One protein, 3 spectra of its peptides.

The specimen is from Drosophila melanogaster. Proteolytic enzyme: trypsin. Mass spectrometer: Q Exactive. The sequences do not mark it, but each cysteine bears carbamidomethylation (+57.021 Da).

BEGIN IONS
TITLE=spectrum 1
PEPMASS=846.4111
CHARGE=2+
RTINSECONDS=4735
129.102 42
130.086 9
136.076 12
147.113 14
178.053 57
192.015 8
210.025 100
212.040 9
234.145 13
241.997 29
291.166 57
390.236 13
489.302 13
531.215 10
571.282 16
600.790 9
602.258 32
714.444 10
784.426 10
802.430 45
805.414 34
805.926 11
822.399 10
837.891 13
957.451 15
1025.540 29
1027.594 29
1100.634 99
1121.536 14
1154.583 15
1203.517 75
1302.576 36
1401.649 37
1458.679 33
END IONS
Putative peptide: VGREEPAMSMDVVGSK [very high]
Annotation: 129.102 [a2]; 130.086 [y1-NH3]; 147.113 [y1]; 234.145 [y2]; 291.166 [y3]; 390.236 [y4]; 489.302 [y5]; 571.282 [b5]; 602.258 [b11²⁺]; 822.399 [y8]; 837.891 [parent-NH3²⁺]; 957.451 [b9]; 1121.536 [y11]; 1203.517 [b11]; 1302.576 [b12]; 1401.649 [b13]; 1458.679 [b14]

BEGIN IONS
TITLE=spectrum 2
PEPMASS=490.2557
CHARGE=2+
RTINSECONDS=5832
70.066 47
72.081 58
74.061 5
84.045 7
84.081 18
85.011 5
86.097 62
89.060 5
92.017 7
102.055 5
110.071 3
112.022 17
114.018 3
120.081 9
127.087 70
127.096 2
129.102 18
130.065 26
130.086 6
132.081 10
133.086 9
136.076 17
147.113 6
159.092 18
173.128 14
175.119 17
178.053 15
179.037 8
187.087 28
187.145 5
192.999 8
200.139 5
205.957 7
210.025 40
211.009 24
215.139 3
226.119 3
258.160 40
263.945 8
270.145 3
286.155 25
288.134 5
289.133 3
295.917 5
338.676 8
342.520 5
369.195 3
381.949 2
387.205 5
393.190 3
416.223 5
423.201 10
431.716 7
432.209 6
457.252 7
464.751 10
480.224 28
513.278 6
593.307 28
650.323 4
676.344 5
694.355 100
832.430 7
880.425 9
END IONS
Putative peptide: VWTISSMR [very high]
Annotation: 72.081 [imm(V)]; 74.061 [imm(T)]; 86.097 [imm(L/I)]; 159.092 [imm(W)]; 175.119 [y1]; 187.145 [internal TI-CO]; 215.139 [internal TI]; 258.160 [a2]; 286.155 [b2]; 288.134 [internal WT]; 289.133 [y2-NH3]; 338.676 [y6-H2O²⁺]; 369.195 [b3-H2O]; 387.205 [b3]; 393.190 [y3]; 431.716 [y7-H2O²⁺]; 432.209 [y7-NH3²⁺]; 480.224 [y4]; 593.307 [y5]; 676.344 [y6-H2O]; 694.355 [y6]

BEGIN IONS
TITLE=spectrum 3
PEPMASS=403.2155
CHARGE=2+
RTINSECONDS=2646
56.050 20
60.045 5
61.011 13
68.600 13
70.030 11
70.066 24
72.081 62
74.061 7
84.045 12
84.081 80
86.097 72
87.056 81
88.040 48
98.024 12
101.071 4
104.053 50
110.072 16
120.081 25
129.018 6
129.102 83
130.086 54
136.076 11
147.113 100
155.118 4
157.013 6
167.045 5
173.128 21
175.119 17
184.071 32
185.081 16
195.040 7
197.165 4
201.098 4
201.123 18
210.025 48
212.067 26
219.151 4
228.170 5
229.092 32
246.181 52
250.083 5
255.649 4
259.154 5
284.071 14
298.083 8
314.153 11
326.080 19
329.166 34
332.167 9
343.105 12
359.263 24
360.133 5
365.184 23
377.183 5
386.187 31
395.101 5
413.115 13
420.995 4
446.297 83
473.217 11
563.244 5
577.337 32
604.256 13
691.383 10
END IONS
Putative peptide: NNMSLVK [very high]
Annotation: 60.045 [imm(S)]; 72.081 [imm(V)]; 84.081 [imm(K-NH3)]; 86.097 [imm(L/I)]; 87.056 [a1]; 104.053 [imm(M)]; 129.102 [y1-H2O]; 130.086 [y1-NH3]; 147.113 [y1]; 173.128 [internal SL-CO]; 201.098 [a2]; 201.123 [internal SL]; 212.067 [b2-NH3]; 228.170 [y2-H2O]; 229.092 [b2]; 246.181 [y2]; 343.105 [b3-NH3]; 359.263 [y3]; 360.133 [b3]; 446.297 [y4]; 577.337 [y5]; 691.383 [y6]

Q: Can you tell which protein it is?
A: Coatomer subunit beta' (beta'COP, O62621).

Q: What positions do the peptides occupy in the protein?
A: VWTISSMR (274-281), VGREEPAMSMDVVGSK (299-314), NNMSLVK (683-689).

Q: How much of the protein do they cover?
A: 3% of the sequence (31 out of 914 residues).